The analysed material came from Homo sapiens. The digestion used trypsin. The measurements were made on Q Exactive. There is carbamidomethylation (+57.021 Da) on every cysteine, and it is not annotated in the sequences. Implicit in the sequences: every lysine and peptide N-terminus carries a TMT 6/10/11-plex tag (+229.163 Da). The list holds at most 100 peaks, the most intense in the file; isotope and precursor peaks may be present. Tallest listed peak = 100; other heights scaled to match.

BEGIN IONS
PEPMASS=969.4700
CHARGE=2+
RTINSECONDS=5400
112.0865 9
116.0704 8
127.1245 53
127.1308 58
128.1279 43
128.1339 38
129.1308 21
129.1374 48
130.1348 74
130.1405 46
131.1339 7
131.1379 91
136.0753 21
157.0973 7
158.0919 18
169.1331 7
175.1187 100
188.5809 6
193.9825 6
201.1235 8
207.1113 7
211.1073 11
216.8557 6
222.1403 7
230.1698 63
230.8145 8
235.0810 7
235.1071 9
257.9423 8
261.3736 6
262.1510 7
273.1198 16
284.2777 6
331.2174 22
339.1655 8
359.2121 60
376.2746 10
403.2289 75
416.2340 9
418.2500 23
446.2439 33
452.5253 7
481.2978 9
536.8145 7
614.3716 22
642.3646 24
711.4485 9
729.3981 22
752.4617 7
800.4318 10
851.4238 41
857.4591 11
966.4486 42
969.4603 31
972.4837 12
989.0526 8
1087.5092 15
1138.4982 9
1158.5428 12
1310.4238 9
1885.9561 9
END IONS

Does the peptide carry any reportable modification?
Yes, the peptide is modified: deamidation on N8.

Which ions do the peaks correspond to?
112.0865: Imm-R-NH3, 127.1245: reporter, 127.1308: reporter, 128.1279: reporter, 128.1339: reporter, 129.1308: reporter, 129.1374: reporter, 130.1348: reporter, 130.1405: reporter, 131.1339: reporter, 131.1379: reporter, 136.0753: Imm-Y, 158.0919: y1-NH3, 175.1187: y1, 207.1113: AY-CO internal, 230.1698: cleaved tag, 235.1071: AY internal, 273.1198: y2-NH3, 331.2174: a1, 359.2121: b1, 403.2289: y3, 418.2500: a2, 446.2439: b2, 614.3716: a4, 642.3646: b4, 729.3981: b5, 800.4318: b6, 851.4238: y7, 857.4591: b7, 966.4486: y8, 969.4603: prec++, 972.4837: b8, 1087.5092: b9, 1138.4982: y10, 1158.5428: b10

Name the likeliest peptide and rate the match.
1) ESPVSAGN[Deamidated]DAYVDLDR (confidence 99%)

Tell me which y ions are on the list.
y1, y3, y7, y8 and y10.